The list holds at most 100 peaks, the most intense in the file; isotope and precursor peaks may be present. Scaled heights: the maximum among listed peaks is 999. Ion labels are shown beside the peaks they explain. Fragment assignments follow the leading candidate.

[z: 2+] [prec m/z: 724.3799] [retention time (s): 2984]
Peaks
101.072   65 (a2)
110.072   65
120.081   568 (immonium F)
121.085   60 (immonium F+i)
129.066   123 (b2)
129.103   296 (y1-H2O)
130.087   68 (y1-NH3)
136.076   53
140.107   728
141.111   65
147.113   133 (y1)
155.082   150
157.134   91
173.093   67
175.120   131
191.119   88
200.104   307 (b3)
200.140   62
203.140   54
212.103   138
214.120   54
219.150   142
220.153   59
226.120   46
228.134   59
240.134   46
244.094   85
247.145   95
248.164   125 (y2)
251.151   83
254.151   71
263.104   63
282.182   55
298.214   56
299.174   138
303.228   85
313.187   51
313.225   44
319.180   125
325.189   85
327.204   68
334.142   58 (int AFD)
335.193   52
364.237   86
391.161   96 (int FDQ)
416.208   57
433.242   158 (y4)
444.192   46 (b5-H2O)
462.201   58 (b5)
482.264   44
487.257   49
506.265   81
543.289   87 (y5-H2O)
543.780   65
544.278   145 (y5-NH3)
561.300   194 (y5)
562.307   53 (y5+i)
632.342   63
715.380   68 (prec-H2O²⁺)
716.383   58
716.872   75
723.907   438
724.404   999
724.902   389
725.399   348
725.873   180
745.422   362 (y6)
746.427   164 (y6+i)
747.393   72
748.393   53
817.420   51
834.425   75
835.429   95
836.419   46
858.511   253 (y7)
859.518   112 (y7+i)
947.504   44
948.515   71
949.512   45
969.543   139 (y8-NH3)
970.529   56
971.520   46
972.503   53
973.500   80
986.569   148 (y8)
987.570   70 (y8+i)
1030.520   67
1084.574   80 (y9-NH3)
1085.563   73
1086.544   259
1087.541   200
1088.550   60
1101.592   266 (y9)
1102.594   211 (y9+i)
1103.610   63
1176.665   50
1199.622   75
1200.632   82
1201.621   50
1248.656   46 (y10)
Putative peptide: AGAFDQLK[+56.0262]QNATK, probability 0.90
Elemental formula: C63H102N18O21
Share of listed intensity explained: 36%
Backbone bonds with an ion: 10 of 12
Protein: Signal recognition particle subunit SRP54 (SRP54, P61011)
Position in protein: 142-154
Taxon: Homo sapiens
Observed mass: 1446.745 Da

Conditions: Species: Homo sapiens. Sample details: strain: U2OS; material: cells (histone gel bands from total extract). Digested with trypsin. Fragmentation was carried out by HCD, with Q Exactive HF as the instrument.